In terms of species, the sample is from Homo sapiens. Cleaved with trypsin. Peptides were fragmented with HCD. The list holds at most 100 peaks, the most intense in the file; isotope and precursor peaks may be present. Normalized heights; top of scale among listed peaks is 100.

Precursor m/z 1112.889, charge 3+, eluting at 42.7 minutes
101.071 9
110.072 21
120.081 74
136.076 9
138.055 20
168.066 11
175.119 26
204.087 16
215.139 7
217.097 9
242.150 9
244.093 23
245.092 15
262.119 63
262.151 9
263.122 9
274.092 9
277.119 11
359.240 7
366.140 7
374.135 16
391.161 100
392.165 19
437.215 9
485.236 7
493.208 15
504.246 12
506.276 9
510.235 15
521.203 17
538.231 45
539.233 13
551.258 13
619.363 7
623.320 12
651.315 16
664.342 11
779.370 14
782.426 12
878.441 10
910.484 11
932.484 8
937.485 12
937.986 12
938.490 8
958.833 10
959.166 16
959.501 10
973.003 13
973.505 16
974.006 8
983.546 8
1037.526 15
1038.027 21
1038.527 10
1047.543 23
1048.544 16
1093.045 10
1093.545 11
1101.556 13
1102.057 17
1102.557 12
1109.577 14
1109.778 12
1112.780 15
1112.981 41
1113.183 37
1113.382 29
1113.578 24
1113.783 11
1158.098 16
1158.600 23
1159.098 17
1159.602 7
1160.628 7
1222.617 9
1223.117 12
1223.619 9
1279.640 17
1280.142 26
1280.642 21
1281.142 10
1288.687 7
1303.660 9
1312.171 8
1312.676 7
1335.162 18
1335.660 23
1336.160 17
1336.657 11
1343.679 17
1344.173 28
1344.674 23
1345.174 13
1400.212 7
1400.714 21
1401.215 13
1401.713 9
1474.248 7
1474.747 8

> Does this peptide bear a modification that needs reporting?
Affirmative: oxidation on M24.

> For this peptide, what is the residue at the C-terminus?
Arginine (R)

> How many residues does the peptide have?
A total of 27 residues.

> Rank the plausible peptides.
{"FNEFIQNELQEASQELQQIHQYIM[Oxidation]ALR": "secure, 99%"}

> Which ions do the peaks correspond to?
101.071 immonium Q, 110.072 immonium H, 120.081 immonium F, 136.076 immonium Y, 175.119 y1, 242.150 IQ internal, 244.093 NE internal, 245.092 b2-NH3, 262.119 b2, 263.122 b2 isotope, 277.119 EF internal, 359.240 y3, 374.135 b3-NH3, 391.161 b3, 392.165 b3 isotope, 485.236 IQNE internal, 504.246 NEFI internal, 506.276 y4, 510.235 a4, 521.203 b4-NH3, 538.231 b4, 539.233 b4 isotope, 619.363 y5, 623.320 a5, 651.315 b5, 779.370 b6, 782.426 y6, 910.484 y7, 937.485 y15++, 937.986 y15++ isotope, 938.490 y15++ 2nd isotope, 973.003 y16++, 973.505 y16++ isotope, 974.006 y16++ 2nd isotope, 983.546 y8-CH4SO, 1037.526 y17++, 1038.027 y17++ isotope, 1038.527 y17++ 2nd isotope, 1047.543 y8, 1048.544 y8 isotope, 1093.045 y18-NH3++, 1093.545 y18-NH3++ isotope, 1101.556 y18++, 1102.057 y18++ isotope, 1102.557 y18++ 2nd isotope, 1158.098 y19++, 1158.600 y19++ isotope, 1159.098 y19++ 2nd isotope, 1159.602 y19++ 3rd isotope, 1160.628 y9, 1222.617 y20++, 1223.117 y20++ isotope, 1223.619 y20++ 2nd isotope, 1279.640 y21++, 1280.142 y21++ isotope, 1280.642 y21++ 2nd isotope, 1281.142 y21++ 3rd isotope, 1288.687 y10, 1335.162 y22-NH3++, 1335.660 y22-NH3++ isotope, 1336.160 y22-NH3++ 2nd isotope, 1336.657 y22-NH3++ 3rd isotope, 1343.679 y22++, 1344.173 y22++ isotope, 1344.674 y22++ 2nd isotope, 1345.174 y22++ 3rd isotope, 1400.212 y23++, 1400.714 y23++ isotope, 1401.215 y23++ 2nd isotope, 1401.713 y23++ 3rd isotope

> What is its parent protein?
Apolipoprotein B-100 (APOB, P04114), residues 4359 to 4385.

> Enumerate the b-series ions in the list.
b2, b3, b4, b5 and b6.

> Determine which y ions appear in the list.
y1, y3, y4, y5, y6, y7, y8, y9, y10, y15, y16, y17, y18, y19, y20, y21, y22 and y23.

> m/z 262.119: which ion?
Ion: b2. m/z: 262.119. Corresponds to the first 2 residues (FN), charge 1+.